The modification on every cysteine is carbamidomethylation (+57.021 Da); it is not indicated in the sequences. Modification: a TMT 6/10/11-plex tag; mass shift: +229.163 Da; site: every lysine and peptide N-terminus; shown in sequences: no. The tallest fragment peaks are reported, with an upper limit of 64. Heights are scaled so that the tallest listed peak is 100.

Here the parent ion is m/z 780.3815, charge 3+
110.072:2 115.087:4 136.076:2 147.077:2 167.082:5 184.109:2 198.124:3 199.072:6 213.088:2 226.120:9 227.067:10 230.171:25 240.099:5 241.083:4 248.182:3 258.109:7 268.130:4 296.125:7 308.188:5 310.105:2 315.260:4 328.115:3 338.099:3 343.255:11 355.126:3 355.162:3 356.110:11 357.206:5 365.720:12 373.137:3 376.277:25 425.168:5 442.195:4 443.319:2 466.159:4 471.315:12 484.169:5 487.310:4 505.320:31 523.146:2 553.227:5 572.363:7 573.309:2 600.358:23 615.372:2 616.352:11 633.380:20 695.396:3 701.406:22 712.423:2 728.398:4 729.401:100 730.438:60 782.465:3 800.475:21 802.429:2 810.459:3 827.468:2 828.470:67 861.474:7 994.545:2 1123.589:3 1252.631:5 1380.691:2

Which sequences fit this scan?
LQEEVPS[Phospho]EEQMPQEK
Confidence in the match: very strong
Alternatives: none

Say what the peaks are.
376.28  y1 +K
505.32  y2 +E
633.38  y3 +Q
730.44  y4 +P
365.72  y4^2
861.47  y5 +M
343.26  b1 +L
471.32  b2 +Q
600.36  b3 +E
729.40  b4 +E
828.47  b5 +V
487.31  y2-H2O
615.37  y3-H2O
616.35  y3-NH3
308.19  y3-H2O^2
712.42  y4-H2O
357.21  y4-NH3^2
810.46  b5-H2O
994.55  b7-H3PO4
1123.59  b8-H3PO4
1252.63  b9-H3PO4
1380.69  b10-H3PO4
315.26  a1
443.32  a2
572.36  a3
701.41  a4
800.48  a5
198.12  int(PQ-CO)
226.12  int(PQ)
240.10  int(QE-H2O)
258.11  int(QE)
355.16  int(PQE)
523.15  int(PS[Phospho]EE)
230.17  intact tag

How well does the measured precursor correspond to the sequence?
The m/z should be 780.3796 in theory, so the error is +2.4 ppm.

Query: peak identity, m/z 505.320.
The peak at m/z 505.320 is the ion y2, which here means the last 2 residues (EK), charge 1+.

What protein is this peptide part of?
Golgi membrane protein 1 (Golm1, Q91XA2), residues 207 to 221.